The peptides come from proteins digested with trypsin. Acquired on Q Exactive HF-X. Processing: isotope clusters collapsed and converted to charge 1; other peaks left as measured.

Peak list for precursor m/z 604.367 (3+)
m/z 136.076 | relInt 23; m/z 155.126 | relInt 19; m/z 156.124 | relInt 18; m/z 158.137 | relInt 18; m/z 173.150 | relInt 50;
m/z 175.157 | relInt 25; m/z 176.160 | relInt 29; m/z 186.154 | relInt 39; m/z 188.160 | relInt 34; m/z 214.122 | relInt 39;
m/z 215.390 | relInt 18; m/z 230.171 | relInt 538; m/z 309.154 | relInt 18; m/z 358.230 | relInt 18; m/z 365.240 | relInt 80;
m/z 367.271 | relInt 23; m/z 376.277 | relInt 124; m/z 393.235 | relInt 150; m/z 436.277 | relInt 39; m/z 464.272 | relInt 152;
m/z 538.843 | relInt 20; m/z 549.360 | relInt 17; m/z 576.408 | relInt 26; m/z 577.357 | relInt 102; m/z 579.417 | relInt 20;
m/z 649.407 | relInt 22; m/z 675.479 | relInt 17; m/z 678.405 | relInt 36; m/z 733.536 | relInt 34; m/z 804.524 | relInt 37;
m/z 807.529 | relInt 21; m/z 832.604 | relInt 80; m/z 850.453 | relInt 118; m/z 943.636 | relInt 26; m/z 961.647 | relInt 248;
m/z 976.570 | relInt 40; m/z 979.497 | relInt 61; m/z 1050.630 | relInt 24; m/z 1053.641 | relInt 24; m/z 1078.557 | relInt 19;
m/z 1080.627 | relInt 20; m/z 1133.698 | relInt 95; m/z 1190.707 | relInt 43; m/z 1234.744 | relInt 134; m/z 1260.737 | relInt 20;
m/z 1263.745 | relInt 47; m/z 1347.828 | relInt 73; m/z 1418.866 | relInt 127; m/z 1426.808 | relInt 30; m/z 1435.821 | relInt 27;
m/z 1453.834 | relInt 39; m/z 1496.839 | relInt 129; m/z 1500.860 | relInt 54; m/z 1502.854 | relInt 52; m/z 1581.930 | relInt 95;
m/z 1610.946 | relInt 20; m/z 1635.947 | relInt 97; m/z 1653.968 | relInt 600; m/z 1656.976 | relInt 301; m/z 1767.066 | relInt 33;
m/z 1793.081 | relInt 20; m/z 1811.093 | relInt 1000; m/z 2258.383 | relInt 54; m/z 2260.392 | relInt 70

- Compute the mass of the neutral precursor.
  Mass (neutral) 1810.079 Da, computed as (m/z − 1.00728) × 3.

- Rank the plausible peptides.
  [TMT6plex]-YALTGDEVK[TMT6plex]K[TMT6plex] (0.99)

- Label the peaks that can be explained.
  376.277 -> y1, 733.536 -> y2, 367.271 -> y2++, 832.604 -> y3, 961.647 -> y4, 538.843 -> y5++, 1133.698 -> y6, 1234.744 -> y7, 1347.828 -> y8, 1418.866 -> y9, 393.235 -> b1, 464.272 -> b2, 577.357 -> b3, 678.405 -> b4, 850.453 -> b6, 979.497 -> b7, 1078.557 -> b8, 1435.821 -> b9, 943.636 -> y4-H2O, 365.240 -> a1, 436.277 -> a2, 549.360 -> a3, 1811.093 -> p, 136.076 -> immonium Y, 230.171 -> whole tag

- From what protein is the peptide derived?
  Small ribosomal subunit protein eS4, X isoform (RPS4X, P62701), residues 54 to 63; the same sequence is also encoded elsewhere (other genes: 2).

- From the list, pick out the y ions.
  y1, y2, y3, y4, y5, y6, y7, y8 and y9.